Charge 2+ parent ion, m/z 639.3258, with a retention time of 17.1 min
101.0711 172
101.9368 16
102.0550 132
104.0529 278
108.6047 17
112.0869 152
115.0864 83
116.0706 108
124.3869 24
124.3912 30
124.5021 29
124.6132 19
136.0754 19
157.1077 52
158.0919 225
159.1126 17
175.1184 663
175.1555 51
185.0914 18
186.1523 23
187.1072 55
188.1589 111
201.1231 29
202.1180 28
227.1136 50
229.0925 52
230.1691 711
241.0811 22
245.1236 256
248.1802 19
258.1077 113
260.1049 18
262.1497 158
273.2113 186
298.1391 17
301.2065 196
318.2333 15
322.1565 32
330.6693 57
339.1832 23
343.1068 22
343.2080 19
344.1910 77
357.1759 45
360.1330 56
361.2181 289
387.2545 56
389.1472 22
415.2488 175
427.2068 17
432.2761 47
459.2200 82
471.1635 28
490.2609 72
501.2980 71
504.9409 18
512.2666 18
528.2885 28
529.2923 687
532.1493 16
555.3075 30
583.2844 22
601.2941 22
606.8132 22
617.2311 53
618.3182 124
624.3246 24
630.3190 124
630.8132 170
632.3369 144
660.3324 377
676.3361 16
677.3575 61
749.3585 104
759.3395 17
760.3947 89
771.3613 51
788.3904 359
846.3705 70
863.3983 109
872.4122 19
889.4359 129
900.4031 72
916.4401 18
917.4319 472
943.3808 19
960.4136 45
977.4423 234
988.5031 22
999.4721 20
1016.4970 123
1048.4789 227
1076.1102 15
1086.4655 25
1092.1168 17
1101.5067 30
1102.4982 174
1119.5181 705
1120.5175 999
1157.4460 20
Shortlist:
1. (+229.16)-ANNMQEVSR 99%
Modifications: a TMT 6/10/11-plex tag on the N-terminus
Formula: C48[13C]4H89N16[15N]O18S
Calculated mass: 1276.6397 Da
Error: -2.1 ppm
Cleavages seen: 8 of 8
Protein's organism: Homo sapiens
Neutral mass: 1276.637 Da
What each peak is: 175.1184: y1+ | 262.1497: y2+ | 361.2181: y3+ | 490.2609: y4+ | 618.3182: y5+ | 749.3585: y6+ | 863.3983: y7+ | 977.4423: y8+ | 301.2065: b1+ | 415.2488: b2+ | 529.2923: b3+ | 660.3324: b4+ | 788.3904: b5+ | 917.4319: b6+ | 1016.4970: b7+ | 157.1077: y1-H2O+ | 158.0919: y1-NH3+ | 245.1236: y2-NH3+ | 343.2080: y3-H2O+ | 344.1910: y3-NH3+ | 601.2941: y5-NH3+ | 846.3705: y7-NH3+ | 960.4136: y8-NH3+ | 512.2666: b3-NH3+ | 771.3613: b5-NH3+ | 900.4031: b6-NH3+ | 999.4721: b7-NH3+ | 273.2113: a1+ | 387.2545: a2+ | 501.2980: a3+ | 632.3369: a4+ | 760.3947: a5+ | 889.4359: a6+ | 988.5031: a7+ | 630.3190: precursor-H2O++ | 630.8132: precursor-NH3++ | 159.1126: internal-VS-CO | 187.1072: internal-VS | 229.0925: internal-NN | 258.1077: internal-QE | 260.1049: internal-MQ | 357.1759: internal-QEV | 360.1330: internal-NNM | 389.1472: internal-MQE | 101.0711: imm Q | 102.0550: imm E | 104.0529: imm M | 112.0869: imm R-NH3 | 230.1691: tag ion

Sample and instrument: Organism(s): Homo sapiens. Experimental condition: strain: A549; material: cells; time: 3 days after transfection; medium: DMEM with 10% fetal calf serum; mixed conditions: siControl and siKMT9alpha knock-down, 4 replicates each. enzyme=trypsin. The mass spectrometer used was Q Exactive, with HCD as the fragmentation method.